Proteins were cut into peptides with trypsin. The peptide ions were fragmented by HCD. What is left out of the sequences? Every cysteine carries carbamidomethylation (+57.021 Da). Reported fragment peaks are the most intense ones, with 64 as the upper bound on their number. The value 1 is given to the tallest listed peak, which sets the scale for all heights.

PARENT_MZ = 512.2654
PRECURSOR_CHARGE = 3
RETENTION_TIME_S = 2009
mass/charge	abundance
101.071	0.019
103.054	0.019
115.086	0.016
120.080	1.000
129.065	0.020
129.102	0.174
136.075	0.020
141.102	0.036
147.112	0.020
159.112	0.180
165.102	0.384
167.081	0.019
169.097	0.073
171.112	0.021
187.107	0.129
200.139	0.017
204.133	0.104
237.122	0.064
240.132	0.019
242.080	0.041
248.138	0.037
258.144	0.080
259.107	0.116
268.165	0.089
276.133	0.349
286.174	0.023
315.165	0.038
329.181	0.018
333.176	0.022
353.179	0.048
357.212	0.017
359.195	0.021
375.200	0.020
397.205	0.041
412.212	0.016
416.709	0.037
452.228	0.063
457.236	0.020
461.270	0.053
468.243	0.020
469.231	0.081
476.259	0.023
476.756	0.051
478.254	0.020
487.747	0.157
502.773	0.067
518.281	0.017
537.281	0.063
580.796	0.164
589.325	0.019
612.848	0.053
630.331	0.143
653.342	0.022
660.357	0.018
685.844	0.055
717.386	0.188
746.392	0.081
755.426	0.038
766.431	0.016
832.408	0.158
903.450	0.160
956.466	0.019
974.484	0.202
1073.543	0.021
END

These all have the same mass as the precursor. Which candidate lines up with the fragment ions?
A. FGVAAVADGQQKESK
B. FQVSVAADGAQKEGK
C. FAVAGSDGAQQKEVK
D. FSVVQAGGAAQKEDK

The peptide is FQVSVAADGAQKEGK (B). Match counts for b and y ions: 3 for A, 18 for B, 2 for C and 6 for D.

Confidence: confident
Labelled peaks: 120.08 = Imm-F, 276.13 = b2, 974.48 = y10, 717.39 = y7, 129.10 = y1-H2O, 580.80 = y12++, 903.45 = y9, 832.41 = y8, 487.75 = y10++, 630.33 = y13++, 187.11 = y2-NH3, 259.11 = b2-NH3, 204.13 = y2, 268.17 = int(VSV-H2O), 258.14 = int(KE), 537.28 = y11++, 452.23 = y9++, 461.27 = y4, 315.17 = y3-H2O, 248.14 = a2, 416.71 = y8++, 286.17 = int(VSV), 333.18 = y3, 359.20 = y7++, 171.11 = int(VA), 147.11 = y1, 375.20 = b3, 129.07 = int(GA), 457.24 = int(AQKE), 956.47 = y10-H2O, 101.07 = Imm-Q, 589.33 = y5, 240.13 = int(KE-H2O), 329.18 = int(SVAA), 357.21 = int(VSVA)